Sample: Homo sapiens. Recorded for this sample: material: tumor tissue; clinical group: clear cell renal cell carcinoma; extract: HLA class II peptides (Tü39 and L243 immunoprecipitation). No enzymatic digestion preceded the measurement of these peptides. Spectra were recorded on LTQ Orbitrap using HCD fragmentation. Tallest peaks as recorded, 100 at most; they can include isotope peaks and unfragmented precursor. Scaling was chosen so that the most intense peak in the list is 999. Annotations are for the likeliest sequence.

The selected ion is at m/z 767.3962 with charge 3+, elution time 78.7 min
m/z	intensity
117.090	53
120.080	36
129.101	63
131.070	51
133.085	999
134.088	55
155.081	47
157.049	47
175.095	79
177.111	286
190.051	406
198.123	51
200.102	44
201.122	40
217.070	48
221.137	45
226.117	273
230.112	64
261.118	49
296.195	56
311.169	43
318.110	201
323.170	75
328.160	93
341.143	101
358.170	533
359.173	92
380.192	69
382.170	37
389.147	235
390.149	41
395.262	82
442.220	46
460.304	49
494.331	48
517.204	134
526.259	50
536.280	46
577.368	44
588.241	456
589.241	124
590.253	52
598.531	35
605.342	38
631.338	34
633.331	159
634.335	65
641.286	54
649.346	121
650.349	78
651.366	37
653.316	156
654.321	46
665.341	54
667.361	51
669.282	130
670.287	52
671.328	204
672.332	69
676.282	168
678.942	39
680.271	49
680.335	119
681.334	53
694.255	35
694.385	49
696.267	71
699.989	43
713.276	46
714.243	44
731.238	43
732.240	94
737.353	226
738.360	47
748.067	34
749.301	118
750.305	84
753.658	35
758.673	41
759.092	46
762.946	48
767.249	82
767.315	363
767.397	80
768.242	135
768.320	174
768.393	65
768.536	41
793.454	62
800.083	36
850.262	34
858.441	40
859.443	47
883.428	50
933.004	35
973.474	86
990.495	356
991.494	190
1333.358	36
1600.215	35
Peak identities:
mz,ion
261.118,y2
358.170,y3
526.259,y5
680.335,y7
737.353,y8
990.495,y11
190.051,b1
318.110,b2
389.147,b3
517.204,b4
588.241,b5
883.428,b8
341.143,y3-NH3
973.474,y11-NH3
767.397,precursor^3+
226.117,int(GPA)
296.195,int(PVV)
311.169,int(PGVG)
323.170,int(PGPA)
328.160,int(QAQ)
395.262,int(PVVV)
494.331,int(PVVVV)
359.173,y3 isotope
390.149,b3 isotope
589.241,b5 isotope
590.253,b5 2nd isotope
681.334,y7 isotope
738.360,y8 isotope
991.494,y11 isotope
Top candidate: (ac)-M(ox)QAQAPVVVVTQPGVGPGPAPQN [very high]
Precursor error: +1.6 ppm
Intensity explained: 42%
Cleavages seen: 12 of 22
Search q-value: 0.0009
Protein: Placenta-specific gene 8 protein (PLAC8, Q9NZF1)
Residues: 1-23
Species: Homo sapiens
Precursor neutral mass: 2299.167 Da
Order not fixed by the main ion series: P6-V8, V9-Q12, P13-V15, P17-G18, P19-A20, Q22-N23